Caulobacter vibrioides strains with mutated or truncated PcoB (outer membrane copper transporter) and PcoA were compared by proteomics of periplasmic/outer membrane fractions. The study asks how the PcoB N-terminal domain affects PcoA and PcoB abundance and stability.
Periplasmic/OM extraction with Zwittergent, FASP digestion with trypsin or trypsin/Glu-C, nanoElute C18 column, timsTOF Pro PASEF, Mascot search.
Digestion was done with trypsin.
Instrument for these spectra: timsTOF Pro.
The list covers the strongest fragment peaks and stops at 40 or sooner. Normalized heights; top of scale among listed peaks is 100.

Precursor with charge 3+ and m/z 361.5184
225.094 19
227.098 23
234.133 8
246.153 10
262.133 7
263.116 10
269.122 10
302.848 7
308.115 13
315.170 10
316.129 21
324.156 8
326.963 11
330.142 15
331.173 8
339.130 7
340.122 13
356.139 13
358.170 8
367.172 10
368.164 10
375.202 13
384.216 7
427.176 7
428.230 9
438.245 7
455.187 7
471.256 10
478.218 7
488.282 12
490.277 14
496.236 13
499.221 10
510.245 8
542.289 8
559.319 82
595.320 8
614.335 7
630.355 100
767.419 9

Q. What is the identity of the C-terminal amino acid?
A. Arginine (R)

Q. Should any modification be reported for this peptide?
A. None.

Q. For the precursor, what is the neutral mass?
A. (m/z − 1.00728) × 3 = 1081.533 Da.

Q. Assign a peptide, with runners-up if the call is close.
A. PMSHAALEAR, 99%

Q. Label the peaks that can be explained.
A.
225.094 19 ?
227.098 23 b4^2
234.133 8 ?
246.153 10 y2
262.133 7 ?
263.116 10 ?
269.122 10 ?
302.848 7 ?
308.115 13 ?
315.170 10 ?
316.129 21 b3
324.156 8 ?
326.963 11 ?
330.142 15 ?
331.173 8 ?
339.130 7 ?
340.122 13 ?
356.139 13 internal MSH
358.170 8 y3-NH3
367.172 10 internal SHAA
368.164 10 ?
375.202 13 y3
384.216 7 y7^2
427.176 7 internal MSHA
428.230 9 ?
438.245 7 ?
455.187 7 ?
471.256 10 y4-NH3
478.218 7 ?
488.282 12 y4
490.277 14 ?
496.236 13 ?
499.221 10 ?
510.245 8 ?
542.289 8 y5-NH3
559.319 82 y5
595.320 8 ?
614.335 7 ?
630.355 100 y6
767.419 9 y7

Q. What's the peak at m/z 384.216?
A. The peak at m/z 384.216 is assigned to y7^2, which represents the last 7 residues (HAALEAR), charge 2+.

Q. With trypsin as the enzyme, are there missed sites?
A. No.